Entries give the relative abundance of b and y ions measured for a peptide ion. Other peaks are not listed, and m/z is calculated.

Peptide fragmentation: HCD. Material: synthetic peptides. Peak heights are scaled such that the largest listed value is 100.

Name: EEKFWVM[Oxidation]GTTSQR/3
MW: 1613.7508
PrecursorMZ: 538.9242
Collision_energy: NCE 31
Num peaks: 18
175.119 8 y1+
246.132 1 y4++
259.092 2 b2+
303.178 4 y2+
390.210 18 y3+
398.685 5 y7++
448.219 2 y8++
491.257 43 y4+
534.256 4 b4+
592.305 17 y5+
649.326 100 y6+
678.840 7 y11++
720.335 8 b5+
743.361 3 y12++
796.362 31 y7+
819.404 6 b6+
895.430 3 y8+
1081.510 2 y9+

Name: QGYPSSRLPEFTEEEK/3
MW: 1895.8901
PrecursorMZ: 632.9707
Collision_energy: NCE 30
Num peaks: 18
147.113 8 y1+
186.087 9 b2+
276.155 8 y2+
349.151 15 b3+
405.198 2 y3+
504.730 5 y8++
534.241 2 y4+
635.288 5 y5+
639.322 2 y10++
682.838 7 y11++
726.354 29 y12++
774.881 100 y13++
782.357 5 y6+
856.412 14 y14++
875.900 1 b15++
884.923 8 y15++
911.399 3 y7+
1008.452 6 y8+

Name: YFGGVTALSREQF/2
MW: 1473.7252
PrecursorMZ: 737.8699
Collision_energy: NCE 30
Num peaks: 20
166.086 6 y1+
294.145 2 y2+
311.139 29 b2+
368.160 9 b3+
425.182 19 b4+
524.250 7 b5+
579.289 10 y4+
625.298 3 b6+
656.338 2 y12++
666.321 33 y5+
696.335 3 b7+
779.405 35 y6+
850.442 38 y7+
951.489 100 y8+
1050.558 11 y9+
1052.552 2 b10+
1107.579 14 y10+
1164.601 82 y11+
1181.595 3 b11+
1311.669 6 y12+

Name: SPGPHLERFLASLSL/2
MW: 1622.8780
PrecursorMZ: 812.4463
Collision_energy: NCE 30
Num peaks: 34
110.071 4 immonium H
132.102 13 y1+
185.092 13 b2+
219.134 52 y2+
242.114 5 b3+
332.218 8 y3+
339.166 2 b4+
419.250 4 y4+
437.730 3 b8++
476.225 4 b5+
490.287 7 y5+
511.264 20 b9++
567.806 31 b10++
589.309 8 b6+
603.325 63 b11++
643.367 9 y11++
646.841 100 b12++
691.893 27 y12++
703.383 72 b13++
718.352 5 b7+
720.404 39 y13++
746.899 68 b14++
768.930 28 y14++
874.453 3 b8+
906.541 10 y8+
1035.583 19 y9+
1134.605 9 b10+
1148.667 17 y10+
1205.643 15 b11+
1285.726 7 y11+
1292.675 14 b12+
1382.779 11 y12+
1405.759 9 b13+
1439.801 19 y13+